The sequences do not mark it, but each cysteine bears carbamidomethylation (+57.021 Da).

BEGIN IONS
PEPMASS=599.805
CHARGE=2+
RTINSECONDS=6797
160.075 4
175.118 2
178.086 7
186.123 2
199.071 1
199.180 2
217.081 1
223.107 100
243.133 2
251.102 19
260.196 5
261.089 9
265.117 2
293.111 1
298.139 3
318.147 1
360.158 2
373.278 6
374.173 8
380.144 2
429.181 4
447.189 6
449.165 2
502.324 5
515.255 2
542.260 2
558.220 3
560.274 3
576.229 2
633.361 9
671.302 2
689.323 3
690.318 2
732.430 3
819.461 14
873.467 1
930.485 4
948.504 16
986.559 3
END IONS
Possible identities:
- SYESVMELIK 99%
Mods: none
Calculated monoisotopic mass: 1197.5951 Da
Share of listed intensity explained: 82%
Precursor neutral mass: 1197.595 Da
Residues whose order the peaks leave open: S1-Y2, I9-K10
Fragment ions:
m/z 223.107: a2+
m/z 251.102: b2+
m/z 948.504: y8+
m/z 819.461: y7+
m/z 633.361: y5+
m/z 261.089: internal-ME
m/z 374.173: internal-MEL
m/z 373.278: y3+
m/z 447.189: internal-ESVM
m/z 260.196: y2+
m/z 502.324: y4+
m/z 930.485: y8-H2O+
m/z 732.430: y6+
m/z 243.133: internal-EL
m/z 380.144: b3+
m/z 449.165: b4-H2O+
m/z 265.117: internal-YE-CO
m/z 360.158: internal-VME
m/z 199.071: internal-ES-H2O
m/z 217.081: internal-ES
m/z 293.111: internal-YE
m/z 318.147: internal-SVM

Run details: Digestion was done with trypsin. Spectra from Q Exactive.